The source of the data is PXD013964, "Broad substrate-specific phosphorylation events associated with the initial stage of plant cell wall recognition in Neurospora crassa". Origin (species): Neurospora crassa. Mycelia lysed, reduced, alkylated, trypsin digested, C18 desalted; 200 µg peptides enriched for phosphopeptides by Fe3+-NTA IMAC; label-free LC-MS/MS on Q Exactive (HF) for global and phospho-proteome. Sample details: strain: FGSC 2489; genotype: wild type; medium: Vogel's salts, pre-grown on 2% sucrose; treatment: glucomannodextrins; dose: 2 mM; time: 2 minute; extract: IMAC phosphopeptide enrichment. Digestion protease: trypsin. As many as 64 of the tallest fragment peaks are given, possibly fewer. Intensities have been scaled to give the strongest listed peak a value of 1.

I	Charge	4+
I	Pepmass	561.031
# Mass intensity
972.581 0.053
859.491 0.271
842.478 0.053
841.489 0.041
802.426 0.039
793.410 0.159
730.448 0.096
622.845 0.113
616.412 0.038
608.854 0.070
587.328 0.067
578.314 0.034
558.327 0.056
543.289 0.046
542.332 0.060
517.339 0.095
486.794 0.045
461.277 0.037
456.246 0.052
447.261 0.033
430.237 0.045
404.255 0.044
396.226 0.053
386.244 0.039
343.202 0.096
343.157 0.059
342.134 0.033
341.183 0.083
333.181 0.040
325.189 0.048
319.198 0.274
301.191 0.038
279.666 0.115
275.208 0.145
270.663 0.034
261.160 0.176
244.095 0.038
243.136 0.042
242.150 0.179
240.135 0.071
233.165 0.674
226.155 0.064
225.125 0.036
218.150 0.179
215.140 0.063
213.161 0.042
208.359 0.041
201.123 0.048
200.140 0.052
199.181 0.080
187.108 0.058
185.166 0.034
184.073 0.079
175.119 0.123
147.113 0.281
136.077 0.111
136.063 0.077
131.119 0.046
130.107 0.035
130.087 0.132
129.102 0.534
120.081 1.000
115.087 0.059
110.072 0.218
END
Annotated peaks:
- y1-H2O, 129.102
- y1-NH3, 130.087
- y1-H2O isotope, 130.107
- y1, 147.113
- a2, 199.181
- y2-H2O, 200.140
- y2-NH3, 201.123
- y2, 218.150
- y6+++, 225.125
- y5-H2O++, 270.663
- y5++, 279.666
- y3, 333.181
- y4, 461.277
- y5, 558.327
- b11-H3PO4++, 587.328
- b12-H3PO4++, 622.845
- b15-H3PO4++, 793.410
Potential peptides:
* LIANRPRPEGS(+79.97)APEDPKDAK, probable
Formula: C92H154N29O34P
Theoretical neutral mass: 2240.0951 Da
Explained intensity: 28%
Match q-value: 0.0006
Species: Neurospora crassa
Neutral mass: 2240.095 Da